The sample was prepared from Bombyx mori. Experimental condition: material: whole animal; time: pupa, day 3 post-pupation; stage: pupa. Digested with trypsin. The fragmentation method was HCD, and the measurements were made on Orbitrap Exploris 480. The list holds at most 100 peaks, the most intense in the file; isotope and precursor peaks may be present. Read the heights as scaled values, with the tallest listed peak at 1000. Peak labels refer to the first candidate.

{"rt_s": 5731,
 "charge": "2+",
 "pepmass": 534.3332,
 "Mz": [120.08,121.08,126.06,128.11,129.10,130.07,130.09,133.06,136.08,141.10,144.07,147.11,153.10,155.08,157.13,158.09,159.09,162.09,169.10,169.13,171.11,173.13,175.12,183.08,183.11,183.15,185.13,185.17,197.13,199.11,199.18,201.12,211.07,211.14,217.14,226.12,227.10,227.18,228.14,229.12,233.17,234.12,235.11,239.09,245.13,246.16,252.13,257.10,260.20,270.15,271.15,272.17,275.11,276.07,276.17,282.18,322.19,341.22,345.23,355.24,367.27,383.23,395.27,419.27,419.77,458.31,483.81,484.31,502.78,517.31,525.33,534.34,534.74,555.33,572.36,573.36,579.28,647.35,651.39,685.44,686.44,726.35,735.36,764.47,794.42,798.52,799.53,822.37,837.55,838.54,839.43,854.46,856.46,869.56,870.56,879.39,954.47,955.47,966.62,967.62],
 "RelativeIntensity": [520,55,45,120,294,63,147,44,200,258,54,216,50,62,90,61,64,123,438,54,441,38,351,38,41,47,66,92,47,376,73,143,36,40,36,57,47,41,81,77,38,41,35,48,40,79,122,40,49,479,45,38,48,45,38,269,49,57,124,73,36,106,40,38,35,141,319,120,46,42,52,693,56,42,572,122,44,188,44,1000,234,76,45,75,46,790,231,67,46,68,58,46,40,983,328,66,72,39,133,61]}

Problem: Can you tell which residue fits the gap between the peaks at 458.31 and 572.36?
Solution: They sit 114.05 apart, and that matches asparagine (N) (residue mass 114.04).

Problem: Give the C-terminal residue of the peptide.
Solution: That is arginine (R).

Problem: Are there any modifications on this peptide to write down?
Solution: No, none to report.

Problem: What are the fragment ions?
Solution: 141.10 internal-PA-CO | 157.13 internal-AL-CO | 158.09 y1-NH3 | 169.10 internal-PA | 171.11 a2 | 175.12 y1 | 185.13 internal-AL | 199.11 b2 | 199.18 internal-LL-CO | 227.18 internal-LL | 228.14 internal-LN | 246.16 y2 | 252.13 b3-H2O | 270.15 b3 | 271.15 b3 iso1 | 282.18 internal-PAL | 341.22 internal-LLN | 345.23 y3 | 355.24 a4 | 383.23 b4 | 395.27 internal-PALL | 458.31 y4 | 483.81 y9(2+) | 484.31 y9(2+) iso1 | 534.34 parent(2+) | 555.33 y5-NH3 | 572.36 y5 | 573.36 y5 iso1 | 685.44 y6 | 686.44 y6 iso1 | 798.52 y7 | 799.53 y7 iso1 | 869.56 y8 | 870.56 y8 iso1 | 966.62 y9 | 967.62 y9 iso1

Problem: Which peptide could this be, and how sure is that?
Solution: TPALLNLVAR
Estimated confidence: very strong

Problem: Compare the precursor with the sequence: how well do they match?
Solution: With a calculated m/z of 534.3322, the error comes to +1.8 ppm.

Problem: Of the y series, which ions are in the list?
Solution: y1, y2, y3, y4, y5, y6, y7, y8 and y9.

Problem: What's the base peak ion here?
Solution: Ion: y6. m/z: 685.44. Corresponds to the last 6 residues (LNLVAR), charge 1+.